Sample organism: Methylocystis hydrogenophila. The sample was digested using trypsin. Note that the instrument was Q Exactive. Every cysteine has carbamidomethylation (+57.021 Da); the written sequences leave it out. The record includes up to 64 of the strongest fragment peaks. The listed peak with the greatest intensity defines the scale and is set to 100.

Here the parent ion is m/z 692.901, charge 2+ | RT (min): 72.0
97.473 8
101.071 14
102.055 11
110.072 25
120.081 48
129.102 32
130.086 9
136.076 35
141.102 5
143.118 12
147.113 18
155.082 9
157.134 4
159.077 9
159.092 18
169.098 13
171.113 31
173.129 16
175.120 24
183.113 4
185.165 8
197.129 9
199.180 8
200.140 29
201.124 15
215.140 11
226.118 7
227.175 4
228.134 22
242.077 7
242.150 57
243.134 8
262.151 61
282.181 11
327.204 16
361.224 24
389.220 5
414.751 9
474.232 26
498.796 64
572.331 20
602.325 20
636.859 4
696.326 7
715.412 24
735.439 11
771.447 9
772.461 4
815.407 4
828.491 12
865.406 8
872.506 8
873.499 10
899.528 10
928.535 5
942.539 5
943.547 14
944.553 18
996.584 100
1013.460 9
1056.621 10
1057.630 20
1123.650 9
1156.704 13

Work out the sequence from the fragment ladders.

For precursor m/z 692.901 and charge 2+: neutral mass 1383.787 Da.

y-ion series, C-terminus onward, starting at 19.018 (water plus a proton):
y1 175.120: +156.102 = R
y2 262.151: +87.031 = S
y4 474.232: +212.081 = a gap consistent with D + P
y5 602.325: +128.093 = K
y6 715.412: +113.087 = L/I
y7 828.491: +113.079 = L/I
y8 899.528: +71.037 = A
y9 996.584: +97.056 = P
Last y ion to MH+: 388.21 = a stretch of undetermined residues

We read the b series from the N-terminus, starting from a proton (1.007):
b2 171.113: +170.106 = a gap consistent with A + V, or G + L/I
b3 242.150: +71.037 = A
b4 389.220: +147.070 = F
b 1123.650: +734.430 = a stretch of undetermined residues
Spacing between the final b ion and MH+ minus water: 243.13 = a gap consistent with D + K, or R + S

Together the steps give (170.106 Da)AFPALLK(212.081 Da)SR, with each open stretch written as its mass. Leu and Ile weigh the same, so both are written L.

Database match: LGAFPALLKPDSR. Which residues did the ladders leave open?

Gap 170.106 -> LG (170.106)
Gap 212.081 -> PD (212.080)
The peptide's calculated mass is 1383.787 Da.

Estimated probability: 99%
Labelled peaks: 120.081 immonium F | 141.102 internal-PA-CO | 143.118 a2 | 169.098 internal-PA | 171.113 b2 | 175.120 y1 | 199.180 internal-LL-CO | 227.175 internal-LL | 242.150 b3 | 262.151 y2 | 282.181 internal-PAL | 361.224 a4 | 389.220 b4 | 414.751 y7^2+ | 474.232 y4 | 498.796 y9^2+ | 572.331 y10^2+ | 602.325 y5 | 715.412 y6 | 828.491 y7 | 899.528 y8 | 996.584 y9 | 1123.650 b11